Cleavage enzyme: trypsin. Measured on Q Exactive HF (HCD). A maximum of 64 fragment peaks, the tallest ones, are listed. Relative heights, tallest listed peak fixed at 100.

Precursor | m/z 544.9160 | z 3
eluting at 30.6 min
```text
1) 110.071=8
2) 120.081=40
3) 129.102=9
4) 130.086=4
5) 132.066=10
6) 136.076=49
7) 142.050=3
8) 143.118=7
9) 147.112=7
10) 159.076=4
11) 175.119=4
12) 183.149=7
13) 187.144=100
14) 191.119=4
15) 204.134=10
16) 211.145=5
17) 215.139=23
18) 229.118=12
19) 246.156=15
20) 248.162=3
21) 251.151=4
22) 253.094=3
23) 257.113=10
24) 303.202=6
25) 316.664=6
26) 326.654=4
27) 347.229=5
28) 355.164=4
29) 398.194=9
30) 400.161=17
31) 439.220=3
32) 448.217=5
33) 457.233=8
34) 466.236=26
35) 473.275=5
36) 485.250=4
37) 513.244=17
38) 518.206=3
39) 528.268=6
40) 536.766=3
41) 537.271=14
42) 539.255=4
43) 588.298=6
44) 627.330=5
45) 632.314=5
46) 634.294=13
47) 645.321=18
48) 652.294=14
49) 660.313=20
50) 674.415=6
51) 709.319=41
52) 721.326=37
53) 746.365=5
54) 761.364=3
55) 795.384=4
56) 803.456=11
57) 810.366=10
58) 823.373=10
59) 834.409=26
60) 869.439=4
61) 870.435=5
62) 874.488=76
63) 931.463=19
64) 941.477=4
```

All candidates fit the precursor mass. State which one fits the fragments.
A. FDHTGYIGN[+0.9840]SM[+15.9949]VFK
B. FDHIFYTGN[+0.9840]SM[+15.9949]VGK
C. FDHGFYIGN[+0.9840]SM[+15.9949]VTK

The answer is B.

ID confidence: 99%
Explained peaks: y1+ at 147.112, y2+ at 204.134, y3+ at 303.202, y5+ at 537.271, y6+ at 652.294, y6++ at 326.654, y7+ at 709.319, y7++ at 355.164, y8+ at 810.366, b3+ at 400.161, b4+ at 513.244, b5+ at 660.313, b6+ at 823.373, y1-H2O+ at 129.102, y1-NH3+ at 130.086, y6-CH4SO+ at 588.298, y6-H2O+ at 634.294, y7-CH4SO+ at 645.321, y8-CH4SO+ at 746.365, a4+ at 485.250, a5+ at 632.314, a6+ at 795.384, H immonium at 110.071, F immonium at 120.081, Y immonium at 136.076